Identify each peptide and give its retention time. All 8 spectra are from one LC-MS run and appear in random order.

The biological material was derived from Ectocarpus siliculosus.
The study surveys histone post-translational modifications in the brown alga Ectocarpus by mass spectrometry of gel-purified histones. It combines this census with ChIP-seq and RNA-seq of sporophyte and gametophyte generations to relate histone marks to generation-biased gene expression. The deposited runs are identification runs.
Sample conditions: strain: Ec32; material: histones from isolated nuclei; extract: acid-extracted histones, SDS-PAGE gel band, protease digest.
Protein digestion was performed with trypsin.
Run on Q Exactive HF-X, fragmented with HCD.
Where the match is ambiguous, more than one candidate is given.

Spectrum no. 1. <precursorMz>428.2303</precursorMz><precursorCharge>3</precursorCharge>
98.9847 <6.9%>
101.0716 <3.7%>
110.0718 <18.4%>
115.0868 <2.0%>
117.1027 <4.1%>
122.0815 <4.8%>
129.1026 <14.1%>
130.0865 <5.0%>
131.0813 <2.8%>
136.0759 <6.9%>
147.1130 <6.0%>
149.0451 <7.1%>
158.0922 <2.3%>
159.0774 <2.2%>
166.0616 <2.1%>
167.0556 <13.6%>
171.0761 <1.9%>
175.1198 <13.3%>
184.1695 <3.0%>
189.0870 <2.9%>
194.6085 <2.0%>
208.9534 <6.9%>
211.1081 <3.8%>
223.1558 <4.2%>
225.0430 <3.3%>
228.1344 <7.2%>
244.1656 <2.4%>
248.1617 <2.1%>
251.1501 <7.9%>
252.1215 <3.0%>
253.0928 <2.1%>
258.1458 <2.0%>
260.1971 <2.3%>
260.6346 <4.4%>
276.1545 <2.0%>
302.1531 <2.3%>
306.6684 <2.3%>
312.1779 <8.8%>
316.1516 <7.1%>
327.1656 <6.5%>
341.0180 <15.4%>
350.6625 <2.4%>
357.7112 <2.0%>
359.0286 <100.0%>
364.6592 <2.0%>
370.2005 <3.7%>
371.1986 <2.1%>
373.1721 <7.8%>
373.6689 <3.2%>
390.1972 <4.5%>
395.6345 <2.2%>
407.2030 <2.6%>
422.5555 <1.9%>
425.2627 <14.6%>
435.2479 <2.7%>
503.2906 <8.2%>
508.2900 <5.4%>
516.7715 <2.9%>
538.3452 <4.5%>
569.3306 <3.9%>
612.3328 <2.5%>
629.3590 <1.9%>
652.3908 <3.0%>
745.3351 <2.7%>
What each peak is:
m/z 175.12: y1+
m/z 312.18: y2+
m/z 425.26: y3+
m/z 538.35: y4+
m/z 652.39: y5+
m/z 516.77: y8++
m/z 251.15: b2+
m/z 194.61: b3++
m/z 252.12: b4++
m/z 316.15: b5++
m/z 745.34: b6+
m/z 373.17: b6++
m/z 158.09: y1-NH3+
m/z 370.20: b3-H2O+
m/z 364.66: b6-NH3++
m/z 223.16: a2+
m/z 422.56: prec-NH3+++
m/z 101.07: imm(Q)
m/z 110.07: imm(H)
Proposed sequence: HLHDQNIIHR, very high
tR = 21.8 min

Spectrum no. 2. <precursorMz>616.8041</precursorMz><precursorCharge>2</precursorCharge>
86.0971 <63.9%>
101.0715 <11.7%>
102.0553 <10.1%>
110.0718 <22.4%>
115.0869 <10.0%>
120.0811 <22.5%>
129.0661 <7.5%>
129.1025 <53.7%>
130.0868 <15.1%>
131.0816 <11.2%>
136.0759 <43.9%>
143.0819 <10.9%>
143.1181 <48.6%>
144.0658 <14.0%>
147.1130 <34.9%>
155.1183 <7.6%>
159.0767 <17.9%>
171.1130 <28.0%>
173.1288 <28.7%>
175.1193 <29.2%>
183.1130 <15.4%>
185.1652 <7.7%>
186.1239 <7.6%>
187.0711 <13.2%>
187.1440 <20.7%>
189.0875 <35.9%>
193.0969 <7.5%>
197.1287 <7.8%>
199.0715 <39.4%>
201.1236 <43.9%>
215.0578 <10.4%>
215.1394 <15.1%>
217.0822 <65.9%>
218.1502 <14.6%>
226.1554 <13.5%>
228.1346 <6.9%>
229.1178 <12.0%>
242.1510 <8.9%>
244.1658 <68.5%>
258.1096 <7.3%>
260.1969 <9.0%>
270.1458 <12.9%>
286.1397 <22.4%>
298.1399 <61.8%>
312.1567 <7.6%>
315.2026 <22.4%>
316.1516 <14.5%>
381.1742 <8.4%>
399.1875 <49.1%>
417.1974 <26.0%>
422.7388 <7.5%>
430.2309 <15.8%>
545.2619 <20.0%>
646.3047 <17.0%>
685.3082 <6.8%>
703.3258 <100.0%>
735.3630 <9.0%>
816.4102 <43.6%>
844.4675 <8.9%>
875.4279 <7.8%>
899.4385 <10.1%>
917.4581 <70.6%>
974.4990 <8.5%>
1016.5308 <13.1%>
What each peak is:
m/z 147.11: y1+
m/z 244.17: y2+
m/z 315.20: y3+
m/z 430.23: y4+
m/z 545.26: y5+
m/z 646.30: y6+
m/z 703.33: y7+
m/z 816.41: y8+
m/z 917.46: y9+
m/z 1016.53: y10+
m/z 217.08: b2+
m/z 316.15: b3+
m/z 417.20: b4+
m/z 129.10: y1-H2O+
m/z 130.09: y1-NH3+
m/z 226.16: y2-H2O+
m/z 199.07: b2-H2O+
m/z 298.14: b3-H2O+
m/z 399.19: b4-H2O+
m/z 189.09: a2+
m/z 131.08: int(GT-CO)
m/z 143.12: int(LG-CO)
m/z 159.08: int(GT)
m/z 171.11: int(LG)
m/z 173.13: int(TV-CO)
m/z 183.11: int(TV-H2O)
m/z 187.07: int(DA)
m/z 187.14: int(TL-CO)
m/z 197.13: int(TL-H2O)
m/z 201.12: int(TV)
m/z 215.14: int(TL)
m/z 86.10: imm(L/I)
Proposed sequence: DTVTLGTDDAPK, very high
tR = 42.4 min

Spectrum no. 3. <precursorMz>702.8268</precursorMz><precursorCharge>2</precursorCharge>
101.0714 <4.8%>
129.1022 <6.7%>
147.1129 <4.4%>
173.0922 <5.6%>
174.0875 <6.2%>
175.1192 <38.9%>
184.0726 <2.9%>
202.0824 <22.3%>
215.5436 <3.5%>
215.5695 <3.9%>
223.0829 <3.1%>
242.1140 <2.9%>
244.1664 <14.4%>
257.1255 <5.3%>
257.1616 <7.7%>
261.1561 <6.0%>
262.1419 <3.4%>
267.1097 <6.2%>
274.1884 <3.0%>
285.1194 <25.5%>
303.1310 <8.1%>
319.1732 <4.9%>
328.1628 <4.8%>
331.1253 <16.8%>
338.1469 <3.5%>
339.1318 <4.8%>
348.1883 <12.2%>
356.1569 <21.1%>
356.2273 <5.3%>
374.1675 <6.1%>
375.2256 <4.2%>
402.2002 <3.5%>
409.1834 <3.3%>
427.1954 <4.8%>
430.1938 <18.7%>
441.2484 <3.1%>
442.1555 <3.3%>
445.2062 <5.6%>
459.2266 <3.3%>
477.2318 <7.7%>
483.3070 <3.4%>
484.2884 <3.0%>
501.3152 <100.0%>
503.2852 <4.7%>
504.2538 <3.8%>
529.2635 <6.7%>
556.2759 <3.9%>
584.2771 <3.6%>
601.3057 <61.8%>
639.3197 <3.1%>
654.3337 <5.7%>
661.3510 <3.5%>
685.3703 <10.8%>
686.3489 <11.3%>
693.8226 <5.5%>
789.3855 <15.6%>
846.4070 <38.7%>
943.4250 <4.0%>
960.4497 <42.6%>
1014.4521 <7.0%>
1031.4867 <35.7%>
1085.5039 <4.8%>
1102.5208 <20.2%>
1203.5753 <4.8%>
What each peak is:
m/z 175.12: y1+
m/z 319.17: y3+
m/z 504.25: y6+
m/z 601.31: y7+
m/z 789.39: y9+
m/z 846.41: y10+
m/z 960.45: y11+
m/z 1031.49: y12+
m/z 1102.52: y13+
m/z 1203.58: y14+
m/z 202.08: b2+
m/z 303.13: b3+
m/z 374.17: b4+
m/z 445.21: b5+
m/z 584.28: y7-NH3+
m/z 943.43: y11-NH3+
m/z 1014.45: y12-NH3+
m/z 1085.50: y13-NH3+
m/z 184.07: b2-H2O+
m/z 285.12: b3-H2O+
m/z 356.16: b4-H2O+
m/z 427.20: b5-H2O+
m/z 174.09: a2+
m/z 693.82: prec-H2O++
m/z 173.09: int(TA)
m/z 257.13: int(AAN)
Proposed sequence: NSTAANGSTPGGAGSR, very high
tR = 18.9 min

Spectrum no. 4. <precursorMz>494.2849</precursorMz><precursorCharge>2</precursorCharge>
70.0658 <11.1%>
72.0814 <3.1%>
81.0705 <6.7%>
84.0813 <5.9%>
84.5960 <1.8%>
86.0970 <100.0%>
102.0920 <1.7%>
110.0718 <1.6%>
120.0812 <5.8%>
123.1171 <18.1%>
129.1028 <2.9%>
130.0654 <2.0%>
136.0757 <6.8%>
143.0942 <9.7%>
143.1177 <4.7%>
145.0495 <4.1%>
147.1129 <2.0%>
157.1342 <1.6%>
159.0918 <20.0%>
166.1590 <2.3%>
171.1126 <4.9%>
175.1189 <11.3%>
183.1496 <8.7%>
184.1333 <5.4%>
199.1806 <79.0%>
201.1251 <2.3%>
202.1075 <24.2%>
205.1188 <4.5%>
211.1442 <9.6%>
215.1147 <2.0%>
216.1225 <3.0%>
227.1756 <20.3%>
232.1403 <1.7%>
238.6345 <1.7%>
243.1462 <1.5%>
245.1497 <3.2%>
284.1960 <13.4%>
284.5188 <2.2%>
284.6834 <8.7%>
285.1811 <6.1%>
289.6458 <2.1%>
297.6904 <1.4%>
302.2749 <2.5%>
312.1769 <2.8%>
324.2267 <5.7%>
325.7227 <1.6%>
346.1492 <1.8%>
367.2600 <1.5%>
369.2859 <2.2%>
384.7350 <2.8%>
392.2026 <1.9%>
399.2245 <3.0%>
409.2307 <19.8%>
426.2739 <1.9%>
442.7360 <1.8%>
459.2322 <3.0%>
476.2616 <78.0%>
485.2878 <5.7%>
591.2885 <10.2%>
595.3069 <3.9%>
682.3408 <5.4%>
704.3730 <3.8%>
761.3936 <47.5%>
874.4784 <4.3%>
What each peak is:
m/z 175.12: y1+
m/z 232.14: y2+
m/z 476.26: y4+
m/z 238.63: y4++
m/z 591.29: y5+
m/z 704.37: y6+
m/z 761.39: y7+
m/z 874.48: y8+
m/z 227.18: b2+
m/z 284.20: b3+
m/z 215.11: y2-NH3+
m/z 459.23: y4-NH3+
m/z 199.18: a2+
m/z 143.12: int(LG-CO)
m/z 171.11: int(LG)
m/z 399.22: int(LGLD)
m/z 70.07: imm(P)
m/z 86.10: imm(L/I)
m/z 120.08: imm(F)
Proposed sequence: LLGLDPFGR, very high
Probably co-isolated: LPLLYSLSWPHR, 3+, precursor 494.61. Ions: b2+ 211.14, y2+ 312.18, b3+ 324.23, y3+ 409.23, y4+ 595.31, y5+ 682.34
tR = 76.2 min

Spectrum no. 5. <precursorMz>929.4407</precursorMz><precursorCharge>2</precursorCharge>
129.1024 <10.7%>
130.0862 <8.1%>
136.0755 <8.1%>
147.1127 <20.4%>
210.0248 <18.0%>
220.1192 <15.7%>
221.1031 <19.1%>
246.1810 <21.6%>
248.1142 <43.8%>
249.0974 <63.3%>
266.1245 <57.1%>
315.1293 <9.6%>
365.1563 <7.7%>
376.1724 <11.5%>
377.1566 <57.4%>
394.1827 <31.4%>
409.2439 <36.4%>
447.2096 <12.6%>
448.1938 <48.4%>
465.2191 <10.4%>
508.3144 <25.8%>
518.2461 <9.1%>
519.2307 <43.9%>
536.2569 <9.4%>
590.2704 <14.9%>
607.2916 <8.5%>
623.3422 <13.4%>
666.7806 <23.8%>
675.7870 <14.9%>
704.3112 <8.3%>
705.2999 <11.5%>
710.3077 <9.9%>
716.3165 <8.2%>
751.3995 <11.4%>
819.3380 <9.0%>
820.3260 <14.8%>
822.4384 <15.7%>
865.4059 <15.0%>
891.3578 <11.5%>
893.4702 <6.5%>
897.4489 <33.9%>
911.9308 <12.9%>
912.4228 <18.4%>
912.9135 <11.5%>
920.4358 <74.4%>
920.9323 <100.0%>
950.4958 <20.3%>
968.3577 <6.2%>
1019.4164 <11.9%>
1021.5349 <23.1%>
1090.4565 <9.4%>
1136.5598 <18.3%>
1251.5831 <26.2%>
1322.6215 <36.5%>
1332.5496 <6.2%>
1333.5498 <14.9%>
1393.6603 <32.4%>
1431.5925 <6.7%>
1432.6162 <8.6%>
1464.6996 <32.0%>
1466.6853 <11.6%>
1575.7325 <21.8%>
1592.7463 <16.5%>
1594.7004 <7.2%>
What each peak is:
m/z 147.11: y1+
m/z 246.18: y2+
m/z 409.24: y3+
m/z 508.31: y4+
m/z 623.34: y5+
m/z 751.40: y6+
m/z 822.44: y7+
m/z 893.47: y8+
m/z 950.50: y9+
m/z 1021.53: y10+
m/z 1136.56: y11+
m/z 1251.58: y12+
m/z 1322.62: y13+
m/z 1393.66: y14+
m/z 1464.70: y15+
m/z 1592.75: y16+
m/z 865.41: y17++
m/z 266.12: b2+
m/z 394.18: b3+
m/z 465.22: b4+
m/z 536.26: b5+
m/z 607.29: b6+
m/z 675.79: b14++
m/z 129.10: y1-H2O+
m/z 130.09: y1-NH3+
m/z 1575.73: y16-NH3+
m/z 248.11: b2-H2O+
m/z 249.10: b2-NH3+
m/z 376.17: b3-H2O+
m/z 377.16: b3-NH3+
m/z 447.21: b4-H2O+
m/z 448.19: b4-NH3+
m/z 518.25: b5-H2O+
m/z 519.23: b5-NH3+
m/z 590.27: b6-NH3+
m/z 704.31: b7-H2O+
m/z 705.30: b7-NH3+
m/z 819.34: b8-H2O+
m/z 820.33: b8-NH3+
m/z 891.36: b9-NH3+
m/z 1019.42: b11-NH3+
m/z 1090.46: b12-NH3+
m/z 1332.55: b14-H2O+
m/z 1333.55: b14-NH3+
m/z 666.78: b14-H2O++
m/z 1432.62: b15-NH3+
m/z 716.32: b15-H2O++
m/z 1594.70: b16-H2O+
m/z 920.44: prec-H2O++
m/z 920.93: prec-NH3++
m/z 315.13: int(AQD)
m/z 136.08: imm(Y)
Proposed sequence: QHQAAADDAGAAQDVYVK, very high
tR = 32.2 min

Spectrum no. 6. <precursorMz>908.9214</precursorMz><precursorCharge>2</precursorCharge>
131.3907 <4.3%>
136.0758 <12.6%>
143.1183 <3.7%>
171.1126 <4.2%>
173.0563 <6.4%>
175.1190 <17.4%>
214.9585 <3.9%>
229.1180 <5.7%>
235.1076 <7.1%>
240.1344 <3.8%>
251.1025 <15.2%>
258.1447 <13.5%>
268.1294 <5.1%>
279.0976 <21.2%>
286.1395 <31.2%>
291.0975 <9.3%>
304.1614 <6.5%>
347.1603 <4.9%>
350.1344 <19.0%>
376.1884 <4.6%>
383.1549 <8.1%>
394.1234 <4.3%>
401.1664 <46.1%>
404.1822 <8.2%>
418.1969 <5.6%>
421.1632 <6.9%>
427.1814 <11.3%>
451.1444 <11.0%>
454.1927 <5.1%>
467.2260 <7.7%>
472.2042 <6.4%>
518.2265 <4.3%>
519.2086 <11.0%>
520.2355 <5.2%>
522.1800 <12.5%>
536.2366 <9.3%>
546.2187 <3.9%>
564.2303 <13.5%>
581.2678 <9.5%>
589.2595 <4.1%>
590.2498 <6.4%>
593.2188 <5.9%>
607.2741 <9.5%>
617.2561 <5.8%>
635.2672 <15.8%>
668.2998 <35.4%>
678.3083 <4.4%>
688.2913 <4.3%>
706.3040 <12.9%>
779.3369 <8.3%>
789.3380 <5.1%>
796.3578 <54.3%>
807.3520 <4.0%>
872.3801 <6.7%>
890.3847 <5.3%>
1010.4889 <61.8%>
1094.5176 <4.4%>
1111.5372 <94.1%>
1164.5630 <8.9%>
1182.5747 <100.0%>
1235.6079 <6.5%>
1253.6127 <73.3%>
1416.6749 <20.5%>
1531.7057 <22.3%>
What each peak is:
m/z 175.12: y1+
m/z 304.16: y2+
m/z 467.23: y3+
m/z 581.27: y4+
m/z 668.30: y5+
m/z 796.36: y6+
m/z 1010.49: y8+
m/z 1111.54: y9+
m/z 1182.57: y10+
m/z 1253.61: y11+
m/z 1416.67: y12+
m/z 1531.71: y13+
m/z 173.06: b2+
m/z 286.14: b3+
m/z 401.17: b4+
m/z 564.23: b5+
m/z 635.27: b6+
m/z 706.30: b7+
m/z 807.35: b8+
m/z 779.34: y6-NH3+
m/z 1094.52: y9-NH3+
m/z 1164.56: y10-H2O+
m/z 1235.61: y11-H2O+
m/z 268.13: b3-H2O+
m/z 383.15: b4-H2O+
m/z 546.22: b5-H2O+
m/z 617.26: b6-H2O+
m/z 688.29: b7-H2O+
m/z 789.34: b8-H2O+
m/z 890.38: b9-H2O+
m/z 258.14: a3+
m/z 536.24: a5+
m/z 607.27: a6+
m/z 678.31: a7+
m/z 143.12: int(GI-CO)
m/z 171.11: int(GI)
m/z 229.12: int(ID)
m/z 235.11: int(YA)
m/z 251.10: int(DY-CO)
m/z 279.10: int(DY)
m/z 350.13: int(DYA)
m/z 136.08: imm(Y)
Proposed sequence: DGIDYAATTIQSNYER, very high
tR = 63.4 min

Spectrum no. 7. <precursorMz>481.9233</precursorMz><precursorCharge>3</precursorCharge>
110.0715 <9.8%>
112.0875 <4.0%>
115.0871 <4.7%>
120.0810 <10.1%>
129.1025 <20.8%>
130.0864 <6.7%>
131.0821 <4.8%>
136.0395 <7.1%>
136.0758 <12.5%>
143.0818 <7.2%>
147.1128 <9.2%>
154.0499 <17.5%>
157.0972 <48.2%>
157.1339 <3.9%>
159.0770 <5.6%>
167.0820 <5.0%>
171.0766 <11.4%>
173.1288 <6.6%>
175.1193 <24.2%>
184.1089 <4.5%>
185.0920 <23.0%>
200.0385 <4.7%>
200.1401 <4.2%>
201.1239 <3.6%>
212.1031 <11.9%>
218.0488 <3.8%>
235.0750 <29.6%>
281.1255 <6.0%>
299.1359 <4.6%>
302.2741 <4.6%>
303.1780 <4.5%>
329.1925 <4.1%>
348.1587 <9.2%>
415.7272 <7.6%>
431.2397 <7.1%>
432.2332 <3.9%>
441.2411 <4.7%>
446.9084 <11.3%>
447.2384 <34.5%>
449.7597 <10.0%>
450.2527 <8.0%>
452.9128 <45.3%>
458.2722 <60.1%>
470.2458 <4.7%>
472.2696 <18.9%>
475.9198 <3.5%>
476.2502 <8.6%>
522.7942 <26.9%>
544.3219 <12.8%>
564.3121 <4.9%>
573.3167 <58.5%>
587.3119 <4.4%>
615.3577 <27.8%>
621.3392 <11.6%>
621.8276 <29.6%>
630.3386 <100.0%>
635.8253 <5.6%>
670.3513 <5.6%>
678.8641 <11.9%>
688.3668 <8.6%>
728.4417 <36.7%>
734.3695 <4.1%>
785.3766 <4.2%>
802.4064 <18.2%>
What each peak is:
m/z 175.12: y1+
m/z 458.27: y4+
m/z 415.73: y7++
m/z 472.27: y8++
m/z 522.79: y9++
m/z 573.32: y10++
m/z 630.34: y11++
m/z 678.86: y12++
m/z 452.91: y12+++
m/z 185.09: b2+
m/z 299.14: b3+
m/z 441.24: y4-NH3+
m/z 564.31: y10-H2O++
m/z 621.34: y11-H2O++
m/z 621.83: y11-NH3++
m/z 670.35: y12-NH3++
m/z 167.08: b2-H2O+
m/z 281.13: b3-H2O+
m/z 157.10: a2+
m/z 475.92: prec-H2O+++
m/z 476.25: prec-NH3+++
m/z 184.11: int(PN-CO)
m/z 212.10: int(PN)
m/z 112.09: imm(R-NH3)
Proposed sequence: SPNTTLTRDPVSR, very high
tR = 29.5 min

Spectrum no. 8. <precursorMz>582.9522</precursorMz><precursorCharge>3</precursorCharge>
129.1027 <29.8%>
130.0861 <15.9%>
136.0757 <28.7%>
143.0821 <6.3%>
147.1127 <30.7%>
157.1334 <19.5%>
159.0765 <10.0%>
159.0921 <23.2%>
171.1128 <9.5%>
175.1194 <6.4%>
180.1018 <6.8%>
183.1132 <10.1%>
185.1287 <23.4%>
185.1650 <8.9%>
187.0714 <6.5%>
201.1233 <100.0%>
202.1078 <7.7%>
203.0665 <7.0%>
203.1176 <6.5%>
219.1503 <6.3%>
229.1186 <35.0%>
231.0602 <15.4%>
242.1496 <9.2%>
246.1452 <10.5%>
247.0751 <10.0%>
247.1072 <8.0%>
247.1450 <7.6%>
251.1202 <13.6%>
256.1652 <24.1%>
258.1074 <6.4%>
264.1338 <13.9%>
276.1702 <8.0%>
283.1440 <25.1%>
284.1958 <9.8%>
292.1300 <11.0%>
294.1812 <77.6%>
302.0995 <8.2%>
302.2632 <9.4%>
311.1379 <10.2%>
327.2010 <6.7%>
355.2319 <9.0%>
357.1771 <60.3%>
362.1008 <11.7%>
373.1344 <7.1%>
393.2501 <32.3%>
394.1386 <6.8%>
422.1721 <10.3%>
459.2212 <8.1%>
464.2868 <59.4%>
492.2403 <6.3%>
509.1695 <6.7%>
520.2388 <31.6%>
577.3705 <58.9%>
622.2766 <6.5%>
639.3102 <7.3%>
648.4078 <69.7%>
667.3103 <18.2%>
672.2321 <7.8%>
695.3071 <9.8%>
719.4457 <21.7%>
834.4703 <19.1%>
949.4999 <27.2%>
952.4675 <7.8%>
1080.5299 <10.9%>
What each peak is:
m/z 147.11: y1+
m/z 294.18: y2+
m/z 393.25: y3+
m/z 464.29: y4+
m/z 577.37: y5+
m/z 648.41: y6+
m/z 719.45: y7+
m/z 834.47: y8+
m/z 949.50: y9+
m/z 1080.53: y10+
m/z 229.12: b2+
m/z 357.18: b3+
m/z 520.24: b4+
m/z 667.31: b5+
m/z 129.10: y1-H2O+
m/z 130.09: y1-NH3+
m/z 276.17: y2-H2O+
m/z 201.12: a2+
m/z 639.31: a5+
m/z 143.08: int(AA)
m/z 157.13: int(AL-CO)
m/z 159.08: int(DA-CO)
m/z 171.11: int(AV)
m/z 185.13: int(AL)
m/z 187.07: int(DA)
m/z 203.07: int(DD-CO)
m/z 219.15: int(VF-CO)
m/z 231.06: int(DD)
m/z 242.15: int(LQ)
m/z 247.08: int(MD)
m/z 247.15: int(VF)
m/z 256.17: int(AAL)
m/z 258.11: int(DAA)
m/z 264.13: int(QY-CO)
m/z 283.14: int(YF-CO)
m/z 284.20: int(LAV)
m/z 292.13: int(QY)
m/z 302.10: int(DDA)
m/z 311.14: int(YF)
m/z 327.20: int(AALA)
m/z 355.23: int(ALAV)
m/z 362.10: int(MDD)
m/z 373.13: int(DDAA)
m/z 509.17: int(FMDD)
m/z 136.08: imm(Y)
Proposed sequence: DLQYFMDDAALAVFK, very high
tR = 105.3 min